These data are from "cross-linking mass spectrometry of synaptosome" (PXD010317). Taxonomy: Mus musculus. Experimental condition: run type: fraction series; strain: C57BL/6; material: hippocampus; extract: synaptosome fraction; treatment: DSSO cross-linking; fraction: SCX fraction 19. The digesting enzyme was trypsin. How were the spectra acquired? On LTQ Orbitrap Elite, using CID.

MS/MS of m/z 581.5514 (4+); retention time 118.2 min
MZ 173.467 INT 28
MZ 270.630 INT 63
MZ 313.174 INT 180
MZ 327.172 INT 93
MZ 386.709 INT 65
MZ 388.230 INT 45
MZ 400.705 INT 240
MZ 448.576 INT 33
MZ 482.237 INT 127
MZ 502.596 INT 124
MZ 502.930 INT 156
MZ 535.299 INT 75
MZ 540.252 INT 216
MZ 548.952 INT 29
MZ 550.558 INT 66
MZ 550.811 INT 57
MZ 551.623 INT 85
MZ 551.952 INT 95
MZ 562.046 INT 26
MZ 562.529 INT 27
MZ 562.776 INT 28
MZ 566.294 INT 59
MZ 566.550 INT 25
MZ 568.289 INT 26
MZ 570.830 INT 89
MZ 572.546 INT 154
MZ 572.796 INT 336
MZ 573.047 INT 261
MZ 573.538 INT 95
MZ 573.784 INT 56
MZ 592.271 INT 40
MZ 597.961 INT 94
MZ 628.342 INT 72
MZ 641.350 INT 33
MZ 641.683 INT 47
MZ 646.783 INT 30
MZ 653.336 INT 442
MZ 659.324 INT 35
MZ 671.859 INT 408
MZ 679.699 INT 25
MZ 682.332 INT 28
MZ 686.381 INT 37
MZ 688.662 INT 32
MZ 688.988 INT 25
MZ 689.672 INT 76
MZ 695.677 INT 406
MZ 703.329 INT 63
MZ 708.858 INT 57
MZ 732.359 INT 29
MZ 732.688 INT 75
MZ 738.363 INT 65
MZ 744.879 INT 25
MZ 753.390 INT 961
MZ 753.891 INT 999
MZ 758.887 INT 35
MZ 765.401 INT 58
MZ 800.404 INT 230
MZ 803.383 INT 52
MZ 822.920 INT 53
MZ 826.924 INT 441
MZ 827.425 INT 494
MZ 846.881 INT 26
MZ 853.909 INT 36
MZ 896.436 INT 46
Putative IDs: {"EGTNRIFYSDAHFGNIQLIK": "90%"}
Theoretical neutral mass: 2322.1757 Da
Mass error: +0.4 ppm
Cleavages seen: 7 of 19
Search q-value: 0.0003
Residues the ladder does not order: E1-N4, R5-I6, A11-L18, I19-K20
Ions assigned:
* 570.830 = y10++
* 628.342 = y11++
* 671.859 = y12++
* 753.390 = y13++
* 502.596 = y13+++
* 826.924 = y14++
* 551.623 = y14+++
* 641.350 = y16+++
* 592.271 = b10++
* 688.662 = b18+++
* 744.879 = y13-NH3++
* 540.252 = b5-H2O
* 270.630 = b5-H2O++
* 653.336 = b6-H2O
* 327.172 = b6-H2O++
* 800.404 = b7-H2O
* 400.705 = b7-H2O++
* 482.237 = b8-H2O++
* 846.881 = b15-NH3++
* 502.930 = y13+++ M+1
* 641.683 = y16+++ M+1
* 753.891 = y13++ M+1
* 827.425 = y14++ M+1